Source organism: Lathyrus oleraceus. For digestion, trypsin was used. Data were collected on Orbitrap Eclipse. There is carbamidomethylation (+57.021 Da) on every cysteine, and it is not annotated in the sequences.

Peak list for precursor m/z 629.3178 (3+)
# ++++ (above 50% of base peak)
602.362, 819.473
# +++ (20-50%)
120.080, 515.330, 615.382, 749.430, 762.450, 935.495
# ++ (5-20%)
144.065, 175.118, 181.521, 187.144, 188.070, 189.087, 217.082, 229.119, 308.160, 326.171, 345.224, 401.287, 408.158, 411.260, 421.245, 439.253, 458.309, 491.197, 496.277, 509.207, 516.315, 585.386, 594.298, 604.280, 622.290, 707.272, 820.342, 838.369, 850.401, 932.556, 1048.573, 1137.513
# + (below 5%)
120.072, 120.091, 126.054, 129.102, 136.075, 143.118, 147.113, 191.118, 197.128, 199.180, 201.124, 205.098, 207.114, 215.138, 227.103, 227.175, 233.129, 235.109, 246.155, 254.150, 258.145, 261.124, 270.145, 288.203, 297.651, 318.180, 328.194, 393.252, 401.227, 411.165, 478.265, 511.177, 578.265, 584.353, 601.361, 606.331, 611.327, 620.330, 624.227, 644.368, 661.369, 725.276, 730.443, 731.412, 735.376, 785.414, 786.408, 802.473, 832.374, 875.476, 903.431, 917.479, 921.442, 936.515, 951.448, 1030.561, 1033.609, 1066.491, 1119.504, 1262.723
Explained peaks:
* 175.118 = y1
* 246.155 = y2
* 345.224 = y3
* 458.309 = y4
* 515.330 = y5
* 602.362 = y6
* 749.430 = y7
* 935.495 = y9
* 1048.573 = y10
* 1262.723 = y12
* 217.082 = b2
* 624.227 = b5
* 725.276 = b6
* 838.369 = b7
* 951.448 = b8
* 1137.513 = b10
* 328.194 = y3-NH3
* 584.353 = y6-H2O
* 731.412 = y7-H2O
* 917.479 = y9-H2O
* 1030.561 = y10-H2O
* 707.272 = b6-H2O
* 820.342 = b7-H2O
* 1119.504 = b10-H2O
* 189.087 = a2
* 187.144 = internal TI-CO
* 197.128 = internal TI-H2O
* 199.180 = internal IL-CO
* 201.124 = internal LD-CO
* 207.114 = internal FS-CO
* 215.138 = internal TI
* 227.175 = internal IL
* 229.119 = internal LD
* 233.129 = internal PY-CO
* 235.109 = internal FS
* 258.145 = internal SGI
* 261.124 = internal PY
* 408.158 = internal PYM[+15.9949]
* 509.207 = internal TPYM[+15.9949]
* 622.290 = internal PYM[+15.9949]TI
* 735.376 = internal PYM[+15.9949]TIL
* 120.080 = imm(F)
* 136.075 = imm(Y)
Likeliest peptide: DTPYM[+15.9949]TILDAFSGIVAR [confident]
PTMs: oxidation on M5 | Molecular formula: C84H132N20O27S | Theoretical neutral mass: 1884.9292 Da | Precursor mass error: +1.3 ppm | Intensity explained: 50% | Backbone bonds with an ion: 12 of 16 | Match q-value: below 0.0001 | Protein's organism: Pisum sativum